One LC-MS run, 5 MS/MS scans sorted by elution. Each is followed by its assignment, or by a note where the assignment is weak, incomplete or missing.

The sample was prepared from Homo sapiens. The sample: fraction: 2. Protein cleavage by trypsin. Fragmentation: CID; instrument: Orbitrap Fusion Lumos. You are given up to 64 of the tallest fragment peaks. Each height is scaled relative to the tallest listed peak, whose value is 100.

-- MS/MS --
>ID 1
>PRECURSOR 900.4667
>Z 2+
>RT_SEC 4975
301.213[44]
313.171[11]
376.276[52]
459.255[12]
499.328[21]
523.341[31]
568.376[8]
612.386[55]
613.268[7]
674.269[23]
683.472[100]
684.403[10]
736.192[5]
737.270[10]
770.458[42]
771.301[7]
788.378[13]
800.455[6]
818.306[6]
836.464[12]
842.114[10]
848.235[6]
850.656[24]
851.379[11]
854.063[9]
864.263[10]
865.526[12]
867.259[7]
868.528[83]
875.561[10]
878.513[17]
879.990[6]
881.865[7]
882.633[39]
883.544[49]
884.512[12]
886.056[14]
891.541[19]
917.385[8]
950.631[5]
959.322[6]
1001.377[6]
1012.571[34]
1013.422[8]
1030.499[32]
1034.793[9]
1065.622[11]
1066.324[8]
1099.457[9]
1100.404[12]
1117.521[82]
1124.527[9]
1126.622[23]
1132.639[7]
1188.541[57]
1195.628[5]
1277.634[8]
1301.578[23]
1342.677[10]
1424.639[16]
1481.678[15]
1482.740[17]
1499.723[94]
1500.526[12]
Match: [+229.1629]-APTLASLENC[+47.9847]M[+15.9949]K[+229.1629] [very likely]
Modifications: a TMT 6/10/11-plex tag on the N-terminus, trioxidation on C10, oxidation on M11 and a TMT 6/10/11-plex tag on K12; From protein: Translocation protein SEC63 homolog (SEC63, Q9UGP8); Order not fixed by the main ion series: P2-T3
Labelled peaks: [(301.213, "b(1)+"), (376.276, "y(1)+"), (612.386, "b(4)+"), (770.458, "b(6)+"), (771.301, "y(4)-NH3+"), (788.378, "y(4)+"), (865.526, "b(7)-H2O+"), (883.544, "b(7)+"), (917.385, "y(5)+"), (1012.571, "b(8)+"), (1013.422, "y(6)-NH3+"), (1030.499, "y(6)+"), (1099.457, "y(7)-H2O+"), (1117.521, "y(7)+"), (1124.527, "y(8)-CH4SO+"), (1126.622, "b(9)+"), (1188.541, "y(8)+"), (1277.634, "b(10)+"), (1301.578, "y(9)+"), (1424.639, "b(11)+"), (1481.678, "y(11)-H2O+"), (1482.740, "y(11)-NH3+"), (1499.723, "y(11)+")]

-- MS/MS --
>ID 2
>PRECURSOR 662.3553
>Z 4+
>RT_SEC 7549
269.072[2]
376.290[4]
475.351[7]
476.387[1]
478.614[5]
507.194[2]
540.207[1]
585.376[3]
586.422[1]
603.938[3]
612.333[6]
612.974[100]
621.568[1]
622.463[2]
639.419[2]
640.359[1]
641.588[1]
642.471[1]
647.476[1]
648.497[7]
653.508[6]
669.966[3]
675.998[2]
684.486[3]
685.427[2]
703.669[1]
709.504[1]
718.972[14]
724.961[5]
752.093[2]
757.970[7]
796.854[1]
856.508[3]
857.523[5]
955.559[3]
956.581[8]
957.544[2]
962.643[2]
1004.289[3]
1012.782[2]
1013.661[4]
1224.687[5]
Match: [+229.1629]-EILVGDVGQTVDDPYATFVK[+229.1629], carrying a sodium ion in place of a proton (+21.982 Da) at an undetermined site [toss-up]
Labelled peaks: [(376.290, "y(1)+"), (475.351, "y(2)+"), (585.376, "b(3)+"), (856.508, "b(6)+"), (955.559, "b(7)+"), (957.544, "y(6)+"), (1224.687, "b(10)-NH3+")]

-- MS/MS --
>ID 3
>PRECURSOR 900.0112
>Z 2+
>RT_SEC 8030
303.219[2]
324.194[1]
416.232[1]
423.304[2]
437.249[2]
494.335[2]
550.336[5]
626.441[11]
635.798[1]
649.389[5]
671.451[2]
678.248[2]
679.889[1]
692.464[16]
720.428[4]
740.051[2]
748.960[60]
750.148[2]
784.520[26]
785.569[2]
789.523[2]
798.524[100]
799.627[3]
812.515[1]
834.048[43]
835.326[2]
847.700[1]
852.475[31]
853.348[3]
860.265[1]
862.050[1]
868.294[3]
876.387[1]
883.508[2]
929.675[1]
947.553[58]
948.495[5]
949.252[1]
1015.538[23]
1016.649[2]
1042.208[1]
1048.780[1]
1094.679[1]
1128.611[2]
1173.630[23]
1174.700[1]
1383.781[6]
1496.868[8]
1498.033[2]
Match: [+229.1629]-AQLELYPEPLLVAN [very likely]
Modifications: a TMT 6/10/11-plex tag on the N-terminus; From protein: Hyccin (HYCC1, Q9BYI3); Termini: one end was not made by the enzyme; Order not fixed by the main ion series: A1-E4, P7-E8, P9-L10, V12-N14
Labelled peaks: [(494.335, "internal-PLLVA"), (649.389, "internal-PEPLLV"), (852.475, "y(8)+"), (947.553, "b(6)+"), (1015.538, "y(9)+"), (1128.611, "y(10)+"), (1173.630, "b(8)+"), (1383.781, "b(10)+"), (1496.868, "b(11)+")]

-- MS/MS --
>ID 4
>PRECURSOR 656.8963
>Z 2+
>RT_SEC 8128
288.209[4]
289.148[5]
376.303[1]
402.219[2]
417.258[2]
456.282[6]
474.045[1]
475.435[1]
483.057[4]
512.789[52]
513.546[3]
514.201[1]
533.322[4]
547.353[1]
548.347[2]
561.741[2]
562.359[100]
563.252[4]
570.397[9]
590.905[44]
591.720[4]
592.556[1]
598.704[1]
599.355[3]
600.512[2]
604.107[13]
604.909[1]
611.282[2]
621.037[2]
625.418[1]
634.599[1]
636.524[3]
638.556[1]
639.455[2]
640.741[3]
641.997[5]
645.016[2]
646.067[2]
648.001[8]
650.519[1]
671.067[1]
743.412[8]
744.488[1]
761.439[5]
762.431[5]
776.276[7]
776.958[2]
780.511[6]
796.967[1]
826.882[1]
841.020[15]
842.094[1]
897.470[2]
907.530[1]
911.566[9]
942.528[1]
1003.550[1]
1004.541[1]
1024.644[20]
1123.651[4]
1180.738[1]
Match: [+229.1629]-VQIPIMLVGN [very likely]
Modifications: a TMT 6/10/11-plex tag on the N-terminus; From protein: GTP-binding protein Rheb (RHEB, Q15382); Termini: one end was not made by the enzyme; Order not fixed by the main ion series: V1-I3, P4-I5, V8-G9
Labelled peaks: [(289.148, "y(3)+"), (402.219, "y(4)+"), (570.397, "b(3)+"), (743.412, "y(7)+"), (780.511, "b(5)+"), (911.566, "b(6)+"), (1024.644, "b(7)+"), (1180.738, "b(9)+")]

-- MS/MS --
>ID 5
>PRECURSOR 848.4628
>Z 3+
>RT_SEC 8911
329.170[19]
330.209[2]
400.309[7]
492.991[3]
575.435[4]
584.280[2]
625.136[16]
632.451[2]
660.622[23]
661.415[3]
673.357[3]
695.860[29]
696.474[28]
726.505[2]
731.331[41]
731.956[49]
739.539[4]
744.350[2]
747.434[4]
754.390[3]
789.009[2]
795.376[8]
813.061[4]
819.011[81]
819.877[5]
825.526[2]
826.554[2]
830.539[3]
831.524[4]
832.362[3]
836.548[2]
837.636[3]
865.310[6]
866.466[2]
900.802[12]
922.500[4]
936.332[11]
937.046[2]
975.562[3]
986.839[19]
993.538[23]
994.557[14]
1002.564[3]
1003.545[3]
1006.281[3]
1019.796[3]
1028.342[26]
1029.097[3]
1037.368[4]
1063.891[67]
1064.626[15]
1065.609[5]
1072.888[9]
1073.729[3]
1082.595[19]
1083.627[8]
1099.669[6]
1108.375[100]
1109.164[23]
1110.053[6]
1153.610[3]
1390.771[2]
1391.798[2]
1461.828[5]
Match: [+229.1629]-AFLADPSAFVAAAPVAAATTAAPAAA [toss-up]
Labelled peaks: [(673.357, "y(8)+"), (747.434, "b(5)+"), (1002.564, "b(8)+"), (1082.595, "y(13)+"), (1153.610, "y(14)+"), (1390.771, "b(12)+"), (1461.828, "b(13)+")]